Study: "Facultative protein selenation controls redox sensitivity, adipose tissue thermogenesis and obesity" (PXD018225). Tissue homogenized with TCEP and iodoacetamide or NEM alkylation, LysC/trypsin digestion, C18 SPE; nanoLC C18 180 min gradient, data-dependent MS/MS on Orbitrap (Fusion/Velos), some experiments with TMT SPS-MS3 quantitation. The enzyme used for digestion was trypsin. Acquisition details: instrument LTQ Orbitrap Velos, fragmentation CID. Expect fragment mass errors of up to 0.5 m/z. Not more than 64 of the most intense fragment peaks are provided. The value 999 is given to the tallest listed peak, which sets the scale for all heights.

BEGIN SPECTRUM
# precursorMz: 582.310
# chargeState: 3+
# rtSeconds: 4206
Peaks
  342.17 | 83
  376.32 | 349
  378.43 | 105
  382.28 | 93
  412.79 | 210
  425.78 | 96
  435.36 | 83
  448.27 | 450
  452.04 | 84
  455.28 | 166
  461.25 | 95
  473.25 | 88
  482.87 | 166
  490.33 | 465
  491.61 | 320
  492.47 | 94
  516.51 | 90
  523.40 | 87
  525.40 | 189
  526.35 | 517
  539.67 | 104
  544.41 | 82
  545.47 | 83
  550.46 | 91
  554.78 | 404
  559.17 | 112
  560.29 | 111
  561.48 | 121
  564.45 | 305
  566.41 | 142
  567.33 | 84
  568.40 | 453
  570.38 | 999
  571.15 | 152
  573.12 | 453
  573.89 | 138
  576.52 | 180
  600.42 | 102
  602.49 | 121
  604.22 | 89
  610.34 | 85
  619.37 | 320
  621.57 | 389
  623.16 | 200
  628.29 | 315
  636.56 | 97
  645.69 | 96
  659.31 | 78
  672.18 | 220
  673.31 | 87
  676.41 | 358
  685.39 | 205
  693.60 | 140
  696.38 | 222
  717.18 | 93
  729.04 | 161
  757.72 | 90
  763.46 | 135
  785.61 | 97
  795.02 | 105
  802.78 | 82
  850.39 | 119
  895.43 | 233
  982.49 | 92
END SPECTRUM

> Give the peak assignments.
342.17 b2
376.32 y1
412.79 b6++
425.78 y6++
448.27 b7++
455.28 b3
461.25 y7++
473.25 y2-NH3
490.33 y2
491.61 b8++
525.40 y8++
526.35 b9-H2O++
554.78 b10-H2O++
576.52 precursor-H2O+++
619.37 y3
628.29 b11++
659.31 y4-NH3
676.41 y4
685.39 b12++
696.38 b5
763.46 y5
850.39 y6
895.43 b7
982.49 b8

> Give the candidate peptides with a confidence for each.
C[+125.0477]LLQIQASSGENK[+229.1629]
P(correct): 0.99
Alternative assignments: none close